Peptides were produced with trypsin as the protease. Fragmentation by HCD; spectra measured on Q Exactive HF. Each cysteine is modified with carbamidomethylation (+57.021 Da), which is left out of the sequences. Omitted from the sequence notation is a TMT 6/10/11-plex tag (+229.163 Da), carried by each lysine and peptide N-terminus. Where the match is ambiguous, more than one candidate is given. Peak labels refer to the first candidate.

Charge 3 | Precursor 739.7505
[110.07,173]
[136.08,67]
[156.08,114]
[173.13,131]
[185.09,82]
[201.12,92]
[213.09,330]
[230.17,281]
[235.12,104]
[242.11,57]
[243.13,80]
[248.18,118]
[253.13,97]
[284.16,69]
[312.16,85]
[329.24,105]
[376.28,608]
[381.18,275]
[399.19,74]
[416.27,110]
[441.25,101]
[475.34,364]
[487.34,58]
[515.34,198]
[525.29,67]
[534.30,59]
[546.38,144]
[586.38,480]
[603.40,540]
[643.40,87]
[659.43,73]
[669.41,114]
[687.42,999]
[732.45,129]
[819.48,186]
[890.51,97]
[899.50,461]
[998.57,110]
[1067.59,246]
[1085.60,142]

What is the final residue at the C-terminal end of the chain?
Lysine, written K.

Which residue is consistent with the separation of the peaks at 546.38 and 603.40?
That is a gap of 57.02, so it matches glycine (G) (residue mass 57.02).

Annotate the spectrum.
376.28 is y1, 475.34 is y2, 546.38 is y3, 603.40 is y4, 732.45 is y5, 819.48 is y6, 890.51 is y7, 329.24 is b1, 416.27 is b2, 515.34 is b3, 586.38 is b4, 687.42 is b5, 899.50 is b7, 998.57 is b8, 1085.60 is b9, 669.41 is b5-H2O, 1067.59 is b9-H2O, 487.34 is a3, 659.43 is a5, 173.13 is int. SL-CO, 185.09 is int. PD-CO, 201.12 is int. SL, 213.09 is int. PD, 243.13 is int. LE, 312.16 is int. PDV, 399.19 is int. PDVS, 230.17 is intact tag

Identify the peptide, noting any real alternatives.
VSVATPDVSLEASEGAVK, probability 99%

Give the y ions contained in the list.
y1, y2, y3, y4, y5, y6 and y7.

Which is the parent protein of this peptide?
AHNAK nucleoprotein (Ahnak, E9Q616), residues 5165 to 5182.

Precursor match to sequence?
The theoretical value, m/z 739.7508, yields a relative error of -0.4 ppm.

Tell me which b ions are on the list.
b1, b2, b3, b4, b5, b7, b8 and b9.